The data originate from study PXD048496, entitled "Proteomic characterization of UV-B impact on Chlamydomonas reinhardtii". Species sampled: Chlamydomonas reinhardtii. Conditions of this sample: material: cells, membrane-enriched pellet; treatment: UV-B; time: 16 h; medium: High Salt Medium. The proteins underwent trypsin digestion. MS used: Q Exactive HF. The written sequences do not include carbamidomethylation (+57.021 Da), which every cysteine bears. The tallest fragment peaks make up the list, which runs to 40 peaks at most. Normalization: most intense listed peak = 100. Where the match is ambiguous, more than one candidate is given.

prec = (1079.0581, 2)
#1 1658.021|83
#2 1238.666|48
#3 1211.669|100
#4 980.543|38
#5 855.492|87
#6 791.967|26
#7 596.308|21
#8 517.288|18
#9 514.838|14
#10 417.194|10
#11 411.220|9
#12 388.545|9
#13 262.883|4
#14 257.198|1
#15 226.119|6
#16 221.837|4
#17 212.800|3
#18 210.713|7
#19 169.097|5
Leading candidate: APLESYADVGGLEPQIQEIK
Estimated probability: 90%
Modified residues: none
Molecular formula: C96H153N23O33
Intensity explained: 46%
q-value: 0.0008
Observed mass: 2156.102 Da
Order not fixed by the main ion series: A1-P2, L3-E4, S5-V9, G10-E13, P14-I16, Q17-K20
Annotation:
169.097 → b(2)+
226.119 → int. PQ
411.220 → b(4)+
517.288 → y(4)+
855.492 → y(7)+
1211.669 → y(11)+